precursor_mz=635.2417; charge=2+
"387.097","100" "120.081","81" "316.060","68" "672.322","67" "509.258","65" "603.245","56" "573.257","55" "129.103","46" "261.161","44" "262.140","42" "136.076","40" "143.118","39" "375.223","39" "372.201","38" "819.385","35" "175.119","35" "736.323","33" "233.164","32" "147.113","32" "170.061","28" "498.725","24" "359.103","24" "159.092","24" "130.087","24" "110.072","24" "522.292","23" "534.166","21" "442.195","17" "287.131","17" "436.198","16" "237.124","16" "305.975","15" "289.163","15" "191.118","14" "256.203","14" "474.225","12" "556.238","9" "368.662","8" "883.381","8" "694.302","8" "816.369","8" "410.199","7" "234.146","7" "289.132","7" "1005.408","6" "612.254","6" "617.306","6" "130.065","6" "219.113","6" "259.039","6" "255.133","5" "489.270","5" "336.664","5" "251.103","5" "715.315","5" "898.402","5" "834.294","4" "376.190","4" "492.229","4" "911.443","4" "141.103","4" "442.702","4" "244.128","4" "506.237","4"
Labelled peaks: y1 at 175.119, y2 at 289.163, y3 at 436.198, y4 at 573.257, y5 at 736.323, y5++ at 368.662, y6 at 883.381, y6++ at 442.195, b2 at 259.039, b3 at 316.060, b4 at 387.097, b5 at 534.166, b7 at 834.294, y3-CH4SO at 372.201, y4-CH4SO at 509.258, y4-NH3 at 556.238, y5-CH4SO at 672.322, y5-CH4SO++ at 336.664, y6-CH4SO at 819.385, y6-CH4SO++ at 410.199, a4 at 359.103, prec-CH4SO++ at 603.245, imm H at 110.072, imm F at 120.081, imm Y at 136.076
ID: C(pyrocam)DGAFYHM(ox)NR
Match confidence: likely, 75%

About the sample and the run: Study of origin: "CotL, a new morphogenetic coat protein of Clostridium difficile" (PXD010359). Sample: Clostridioides difficile 630. Digestion was done with trypsin. Recorded with HCD fragmentation (instrument: Q Exactive HF).